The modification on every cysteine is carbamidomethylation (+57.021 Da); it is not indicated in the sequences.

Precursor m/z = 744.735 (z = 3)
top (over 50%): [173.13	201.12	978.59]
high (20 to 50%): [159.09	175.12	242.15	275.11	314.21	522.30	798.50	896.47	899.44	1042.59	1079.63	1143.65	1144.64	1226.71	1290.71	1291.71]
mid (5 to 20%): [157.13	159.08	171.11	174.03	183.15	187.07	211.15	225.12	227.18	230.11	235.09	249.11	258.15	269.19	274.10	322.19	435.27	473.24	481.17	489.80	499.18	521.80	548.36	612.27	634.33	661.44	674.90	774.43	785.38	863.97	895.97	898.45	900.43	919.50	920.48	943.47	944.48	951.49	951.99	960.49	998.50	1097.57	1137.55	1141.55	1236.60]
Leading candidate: SLIQGGESGIFTPM(+15.99)HLLLFR
How sure: 0.99
Not ruled out: n/a
Modifications: oxidation on M14 | Elemental formula: C102H162N26O28S | Theoretical neutral mass: 2231.1773 Da | Share of listed intensity explained: 60% | Bonds covered: 13 of 19 | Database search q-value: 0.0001 | Species: Chlamydomonas reinhardtii | Stretches of unproven order: S1-L2, G5-E7, S8-I10, P13-M14
Peak assignments: 175.12 y1; 322.19 y2; 435.27 y3; 548.36 y4; 661.44 y5; 798.50 y6; 1042.59 y8; 521.80 y8++; 1143.65 y9; 1290.71 y10; 774.43 y13++; 895.97 y16++; 201.12 b2; 314.21 b3; 978.59 y8-CH4SO; 489.80 y8-CH4SO++; 1079.63 y9-CH4SO; 1226.71 y10-CH4SO; 863.97 y16-CH4SO++; 951.49 y17-NH3++; 173.13 a2; 258.15 internal SGI; 274.10 internal GES; 896.47 y16++ isotope; 951.99 y17-NH3++ isotope; 1144.64 y9 isotope; 1291.71 y10 isotope

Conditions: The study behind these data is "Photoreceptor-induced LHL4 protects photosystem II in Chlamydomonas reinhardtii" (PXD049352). Derived from Chlamydomonas reinhardtii. The protein sample was treated with trypsin for digestion. The mass spectrometer was Orbitrap Exploris 480.